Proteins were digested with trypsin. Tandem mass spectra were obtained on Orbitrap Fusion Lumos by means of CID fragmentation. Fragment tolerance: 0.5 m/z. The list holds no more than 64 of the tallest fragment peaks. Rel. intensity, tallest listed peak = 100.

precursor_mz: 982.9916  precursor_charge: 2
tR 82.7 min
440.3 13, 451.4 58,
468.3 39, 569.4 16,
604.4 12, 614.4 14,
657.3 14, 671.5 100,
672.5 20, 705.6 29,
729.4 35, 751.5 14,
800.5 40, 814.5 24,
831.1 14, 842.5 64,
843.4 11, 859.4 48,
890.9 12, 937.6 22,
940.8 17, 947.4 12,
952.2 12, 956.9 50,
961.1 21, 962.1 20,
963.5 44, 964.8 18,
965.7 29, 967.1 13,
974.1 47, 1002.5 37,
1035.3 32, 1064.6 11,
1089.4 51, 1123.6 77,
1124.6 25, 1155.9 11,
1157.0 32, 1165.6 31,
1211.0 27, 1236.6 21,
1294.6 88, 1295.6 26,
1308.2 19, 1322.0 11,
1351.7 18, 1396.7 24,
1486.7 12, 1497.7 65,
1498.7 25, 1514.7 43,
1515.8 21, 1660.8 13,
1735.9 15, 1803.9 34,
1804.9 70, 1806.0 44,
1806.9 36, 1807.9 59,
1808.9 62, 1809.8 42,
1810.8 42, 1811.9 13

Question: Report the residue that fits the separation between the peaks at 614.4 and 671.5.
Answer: Difference 57.1, in line with glycine (G) (residue mass 57.0).

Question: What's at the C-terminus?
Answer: Lysine (K)

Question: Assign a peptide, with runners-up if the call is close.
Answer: (+304.21)-YTC(+57.02)IC(+57.02)YEGYK(+304.21)
Match confidence: confident, 99%
Other contenders: none

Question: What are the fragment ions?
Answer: 440.3 -> a1, 451.4 -> y1, 468.3 -> b1, 569.4 -> b2, 614.4 -> y2, 671.5 -> y3, 672.5 -> y3 13C, 729.4 -> b3, 800.5 -> y4, 814.5 -> a4, 842.5 -> b4, 843.4 -> b4 13C, 963.5 -> y5, 974.1 -> precursor-H2O(2+), 1002.5 -> b5, 1123.6 -> y6, 1124.6 -> y6 13C, 1165.6 -> b6, 1236.6 -> y7, 1294.6 -> b7, 1295.6 -> b7 13C, 1351.7 -> b8, 1396.7 -> y8, 1486.7 -> a9, 1497.7 -> y9, 1498.7 -> y9 13C, 1514.7 -> b9, 1515.8 -> b9 13C

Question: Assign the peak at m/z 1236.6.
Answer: At m/z 1236.6: y7, corresponding to the last 7 residues (ICYEGYK), charge 1+.

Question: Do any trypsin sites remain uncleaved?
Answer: Zero.

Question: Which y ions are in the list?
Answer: y1, y2, y3, y4, y5, y6, y7, y8 and y9.

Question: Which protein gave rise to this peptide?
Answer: Latent-transforming growth factor beta-binding protein 1 (Ltbp1, Q00918), residues 888 to 897.